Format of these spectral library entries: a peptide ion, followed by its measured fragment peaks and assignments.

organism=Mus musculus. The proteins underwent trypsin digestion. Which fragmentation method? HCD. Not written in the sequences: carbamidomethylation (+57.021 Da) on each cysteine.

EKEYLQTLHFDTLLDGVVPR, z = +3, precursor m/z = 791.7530
- 169.133:32
- 175.119:22 <y1>
- 197.128:26
- 200.139:10
- 201.124:12
- 203.139:9
- 204.134:17
- 240.134:32 <b2-18>
- 268.165:18
- 271.140:15
- 272.172:15 <y2>
- 274.120:9
- 301.154:10
- 319.163:9
- 336.152:14
- 355.199:14
- 369.179:14 <b3-18>
- 387.187:17 <b3>
- 487.253:26
- 527.330:40 <y5>
- 642.356:66 <y6>
- 645.329:10 <b10^2+>
- 655.376:40
- 684.869:11 <y12^2+>
- 685.369:12 <y12^2+ M+1>
- 706.440:19
- 741.424:100
- 744.370:13 <b12-18^2+>
- 755.443:42 <y7>
- 773.381:15 <b6-18>
- 774.403:12
- 782.381:13
- 783.410:13 <y14-17^2+>
- 786.412:9
- 847.452:12 <y15-17^2+>
- 848.434:9
- 854.508:28
- 856.465:13
- 885.510:14
- 912.498:13 <y16^2+>
- 955.555:26
- 956.545:9
- 963.450:10
- 969.570:12 <y9>
- 970.488:11
- 994.029:17 <y17^2+>
- 994.527:26 <y17^2+ M+1>
- 1034.479:17
- 1042.589:64
- 1058.554:23 <y18^2+>
- 1065.541:15
- 1069.552:9
- 1078.643:11
- 1084.603:21 <y10>
- 1095.482:37
- 1105.609:16
- 1113.626:74
- 1147.565:21
- 1212.686:12
- 1231.660:22 <y11>
- 1309.751:20
- 1368.718:10 <y12>
- 1378.621:9
- 1379.703:11
Certainty: 99%

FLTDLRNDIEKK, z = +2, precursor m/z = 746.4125
- 110.071:10
- 120.081:39 <immonium F>
- 129.102:100 <y1-18>
- 130.086:24 <y1-17>
- 133.042:5
- 136.075:14
- 147.113:46 <y1>
- 169.134:6
- 175.119:21
- 185.164:6
- 186.123:13
- 214.118:7
- 215.138:6 <LT internal>
- 217.316:14
- 221.096:5
- 226.119:7
- 233.165:51 <a2>
- 240.134:27 <EK-18 internal>
- 243.134:6 <IE internal>
- 244.130:6
- 249.161:6
- 257.197:11 <y2-18>
- 258.144:5 <EK internal>
- 261.159:23 <b2>
- 275.207:52 <y2>
- 345.156:6
- 386.238:7 <y3-18>
- 403.230:5
- 404.248:10 <y3>
- 477.234:6 <b4>
- 508.298:24 <y8^2+>
- 517.332:17 <y4>
- 616.327:8 <y10^2+>
- 632.316:5
- 672.870:6 <y11^2+>
- 682.363:21
- 702.329:8
- 713.847:7
- 715.344:7
- 728.397:17 <b6-18>
- 728.886:7
- 729.354:8
- 731.393:22
- 736.840:5
- 737.412:20 <p-18^2+>
- 737.905:22 <p-17^2+>
- 738.391:10
- 741.381:7
- 834.375:13
- 869.475:9
- 951.461:9
- 975.490:44 <b8>
- 1015.592:14 <y8>
- 1049.428:5
- 1082.488:6
- 1085.557:16
- 1088.574:20 <b9>
- 1116.449:5
- 1130.599:5 <y9>
- 1189.606:9
- 1217.616:66 <b10>
- 1231.659:13 <y10>
- 1232.647:7
- 1345.718:21 <b11>
Certainty: 99%

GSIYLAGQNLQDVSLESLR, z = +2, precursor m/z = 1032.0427
- 175.119:19 <y1>
- 216.097:5
- 240.134:36 <b3-18>
- 249.160:14 <IY-28 internal>
- 258.109:11
- 258.145:28 <b3>
- 277.154:17 <IY internal>
- 288.203:7 <y2>
- 302.796:5
- 311.171:6
- 326.207:6
- 329.183:8
- 346.174:8
- 375.237:23 <y3>
- 376.187:10
- 393.211:10 <a4>
- 403.196:11 <b4-18>
- 421.207:25 <b4>
- 459.258:7
- 474.234:10
- 484.251:5 <QNLQ internal>
- 492.247:7
- 504.277:19 <y4>
- 506.299:14 <a5>
- 516.281:12 <b5-18>
- 534.290:9 <b5>
- 559.206:7
- 559.323:5
- 560.315:5
- 577.335:5 <a6>
- 587.318:14 <b6-18>
- 605.328:7 <b6>
- 617.362:12 <y5>
- 644.332:5
- 672.298:6
- 704.394:47 <y6>
- 803.463:30 <y7>
- 887.428:5 <b9-17>
- 904.450:6 <b9>
- 918.490:34 <y8>
- 988.504:5
- 999.970:5
- 1000.546:6
- 1014.525:10
- 1017.517:6
- 1022.991:7
- 1029.509:7
- 1046.546:49 <y9>
- 1159.632:26 <y10>
- 1256.638:6 <y11-17>
- 1257.620:5
- 1273.675:47 <y11>
- 1384.696:9 <y12-17>
- 1401.748:17
- 1402.715:12
- 1441.724:12 <y13-17>
- 1458.755:100 <y13>
- 1512.760:10 <y14-17>
- 1514.748:7
- 1529.792:80 <y14>
- 1531.774:17
- 1578.780:5
- 1642.873:26 <y15>
- 1644.850:5
Certainty: 99%

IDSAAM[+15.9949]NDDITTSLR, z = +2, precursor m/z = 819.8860
- 120.080:14
- 129.102:22
- 130.086:8
- 131.081:8 <SA-28 internal>
- 136.075:15
- 138.054:13
- 147.112:18
- 159.076:13 <SA internal>
- 175.119:36 <y1>
- 183.112:7
- 201.123:16 <a2>
- 212.101:8 <SAA-18 internal>
- 216.275:28
- 219.079:9 <AM[+15.9949] internal>
- 229.118:41 <b2>
- 230.114:10 <SAA internal>
- 256.092:16 <DSA-18 internal>
- 260.196:7
- 274.102:16 <DSA internal>
- 288.202:13 <y2>
- 298.139:26 <b3-18>
- 316.149:43 <b3>
- 327.130:9
- 334.107:6
- 341.181:12
- 345.139:38 <DSAA internal>
- 369.176:21 <b4-18>
- 375.236:35 <y3>
- 451.266:8
- 457.239:9
- 458.221:8 <b5>
- 476.282:37 <y4>
- 577.330:78 <y5>
- 591.271:12 <y10^2+>
- 594.793:7 <y11-64^2+>
- 626.788:10 <y11^2+>
- 690.415:35 <y6>
- 694.851:7
- 755.888:7
- 778.879:8
- 785.397:10
- 787.892:27
- 788.381:15
- 802.386:21
- 805.442:44 <y7>
- 806.432:12
- 810.873:12 <p-18^2+>
- 811.376:15 <p-17^2+>
- 920.464:44 <y8>
- 935.328:7
- 1017.478:9 <y9-17>
- 1034.510:100 <y9>
- 1036.500:10
- 1117.542:37 <y10-64>
- 1119.536:6
- 1181.544:50 <y10>
- 1183.538:8
- 1188.590:38 <y11-64>
- 1252.582:48 <y11>
- 1254.579:8
- 1259.596:7
- 1324.605:8
- 1346.649:8 <y13-64>
- 1410.639:10 <y13>
Certainty: 99%

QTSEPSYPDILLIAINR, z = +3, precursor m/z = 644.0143
- 136.075:57 <immonium Y>
- 147.112:17
- 169.134:7
- 175.119:28 <y1>
- 185.091:8
- 199.071:7
- 199.180:61
- 201.123:14
- 211.144:8
- 213.086:25 <b2-17>
- 216.098:7
- 227.175:96
- 233.129:19
- 245.128:8
- 258.145:7
- 261.123:11
- 263.139:8
- 272.133:9 <y2-17>
- 291.108:20
- 296.159:7
- 298.176:10
- 326.169:11 <PDI internal>
- 345.221:7
- 374.209:7
- 392.157:7
- 402.247:20 <y3>
- 473.281:48 <y4>
- 474.274:18
- 480.779:30
- 513.244:10
- 530.310:8
- 560.235:14 <PSYPD internal>
- 586.367:83 <y5>
- 587.361:33
- 588.354:8
- 626.324:15
- 636.299:7
- 669.286:9
- 687.362:12
- 699.449:70 <y6>
- 700.444:34
- 701.435:12
- 705.424:7
- 758.283:7
- 775.322:13 <b7-18>
- 789.405:8
- 793.325:16 <b7>
- 797.490:9
- 800.326:12
- 812.540:27 <y7>
- 863.484:15
- 920.496:9
- 960.344:7
- 960.548:100
- 962.536:13
- 987.396:8 <b9-18>
- 997.461:7
- 1005.404:14 <b9>
- 1019.426:21
- 1059.609:14
- 1091.579:11
- 1118.483:10 <b10>
- 1143.454:7
- 1213.565:7 <b11-18>
Certainty: 99%